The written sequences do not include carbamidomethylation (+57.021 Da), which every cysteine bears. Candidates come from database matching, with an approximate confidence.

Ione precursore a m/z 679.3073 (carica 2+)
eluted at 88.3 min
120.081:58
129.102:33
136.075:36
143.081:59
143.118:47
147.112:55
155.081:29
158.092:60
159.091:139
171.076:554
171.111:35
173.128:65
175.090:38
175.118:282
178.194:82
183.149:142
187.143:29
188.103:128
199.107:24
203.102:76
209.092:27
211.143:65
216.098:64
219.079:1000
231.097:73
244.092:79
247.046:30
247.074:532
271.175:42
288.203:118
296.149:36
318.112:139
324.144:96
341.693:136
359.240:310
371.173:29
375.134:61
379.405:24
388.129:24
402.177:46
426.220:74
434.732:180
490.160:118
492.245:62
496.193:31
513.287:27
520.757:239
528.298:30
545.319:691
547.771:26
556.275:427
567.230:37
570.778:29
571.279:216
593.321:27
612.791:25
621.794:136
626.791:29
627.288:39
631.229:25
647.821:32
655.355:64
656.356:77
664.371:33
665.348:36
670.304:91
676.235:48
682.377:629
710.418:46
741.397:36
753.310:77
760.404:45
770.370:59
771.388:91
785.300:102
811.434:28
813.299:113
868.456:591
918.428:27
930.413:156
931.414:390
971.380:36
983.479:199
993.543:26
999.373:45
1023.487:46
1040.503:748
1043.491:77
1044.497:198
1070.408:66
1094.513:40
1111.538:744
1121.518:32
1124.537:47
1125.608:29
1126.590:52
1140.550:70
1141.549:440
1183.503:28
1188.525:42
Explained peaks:
158.09 → y1-NH3
159.09 → imm(W)
175.12 → y1
219.08 → a2
244.09 → int. AGD
247.07 → b2
271.18 → y2-NH3
288.20 → y2
296.15 → int. WH-CO
318.11 → b3
324.14 → int. WH
341.69 → y5++
359.24 → y3
375.13 → b4
426.22 → y6-NH3++
434.73 → y6++
490.16 → b5
492.25 → y7++
496.19 → int. GDWH
520.76 → y8++
528.30 → y4-NH3
545.32 → y4
556.28 → y9++
612.79 → y10-H2O++
621.79 → y10++
665.35 → y5-NH3
670.30 → precursor-H2O++
676.24 → b6
682.38 → y5
785.30 → a7
813.30 → b7
868.46 → y6
971.38 → a8
983.48 → y7
999.37 → b8
1023.49 → y8-NH3
1040.50 → y8
1070.41 → b9
1094.51 → y9-NH3
1111.54 → y9
1183.50 → b10
Rank 1: DMAGDWHWALR (prob. 99%)
Explained intensity: 66% | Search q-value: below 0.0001 | From protein: Protein spinster homolog 1 (SPNS1, Q9H2V7) | Position in protein: 211-221 | Measured neutral mass: 1356.600 Da | Residues whose order the peaks leave open: none
Probably co-isolated: NTPLCDSFVFR, charge 2, m/z 678.32; its peaks: b2 216.10, y5 655.36, y7 930.41, y8 1043.49, y9 1140.55

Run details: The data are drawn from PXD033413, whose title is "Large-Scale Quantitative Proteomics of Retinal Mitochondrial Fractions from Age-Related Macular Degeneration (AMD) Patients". The sample is from Homo sapiens. Recorded for this sample: material: retinal pigment epithelium, organelle-enriched fraction; clinical group: early AMD (Minnesota Grading System stage 2). The digest was prepared with trypsin. The experiment used Orbitrap Fusion Lumos as its mass spectrometer.